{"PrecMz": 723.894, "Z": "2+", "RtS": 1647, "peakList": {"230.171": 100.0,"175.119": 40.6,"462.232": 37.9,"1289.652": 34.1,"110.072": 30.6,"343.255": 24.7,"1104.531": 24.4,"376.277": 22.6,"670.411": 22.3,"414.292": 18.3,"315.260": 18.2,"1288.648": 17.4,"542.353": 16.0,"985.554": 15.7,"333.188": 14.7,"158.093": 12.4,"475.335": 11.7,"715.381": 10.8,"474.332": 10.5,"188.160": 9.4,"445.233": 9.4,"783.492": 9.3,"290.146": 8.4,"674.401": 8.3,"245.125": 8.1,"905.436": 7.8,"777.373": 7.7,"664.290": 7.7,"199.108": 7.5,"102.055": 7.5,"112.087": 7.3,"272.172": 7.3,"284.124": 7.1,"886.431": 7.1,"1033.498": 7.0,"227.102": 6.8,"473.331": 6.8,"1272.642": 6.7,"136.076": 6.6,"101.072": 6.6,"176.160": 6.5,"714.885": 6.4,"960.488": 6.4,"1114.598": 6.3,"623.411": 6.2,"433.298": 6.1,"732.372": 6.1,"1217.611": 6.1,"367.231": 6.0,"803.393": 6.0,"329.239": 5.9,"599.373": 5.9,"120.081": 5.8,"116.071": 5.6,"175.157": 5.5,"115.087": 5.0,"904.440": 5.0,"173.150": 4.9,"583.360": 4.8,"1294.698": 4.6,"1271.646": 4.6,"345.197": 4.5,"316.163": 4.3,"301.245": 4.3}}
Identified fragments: 175.12 y(1) +R; 333.19 y(3) +AS; 462.23 y(4) +E; 664.29 y(6) +SD; 777.37 y(7) +I; 905.44 y(8) +Q; 1033.50 y(9) +Q; 1104.53 y(10) +A; 343.26 b(1) +(+229.16)-L; 414.29 b(2) +A; 542.35 b(3) +Q; 670.41 b(4) +Q; 783.49 b(5) +I; 985.55 b(7) +SD; 1114.60 b(8) +E; 158.09 y(1)-17; 245.13 y(2)-17; 316.16 y(3)-17; 315.26 a(1); 714.89 prec-18^2; 715.38 prec-17^2; 101.07 immonium Q; 102.06 immonium E; 112.09 immonium R-17; 230.17 tag ion
Call: (+229.16)-LAQQISDEASR (prob. 99%)
Formula: C57[13C]4H104N17[15N]O22
Theoretical neutral mass: 1445.7677 Da
Species: Homo sapiens

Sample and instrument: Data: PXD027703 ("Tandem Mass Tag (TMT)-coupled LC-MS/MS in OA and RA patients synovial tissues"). The sample under study is from Homo sapiens. Quantitative proteomics comparing synovial tissue from rheumatoid arthritis and osteoarthritis patients undergoing joint replacement. Patient samples were pooled into three groups per disease, TMT-labelled, combined into one multiplex and fractionated by high pH reversed phase; each run is one fraction of the mixed sample. Conditions of this sample: run type: fraction series; material: synovial tissue; mixed groups: rheumatoid arthritis pools and osteoarthritis pools; extract: high pH reversed-phase peptide fraction. Proteins were proteolysed with trypsin. The mass spectrometer used was Q Exactive, with HCD as the fragmentation method.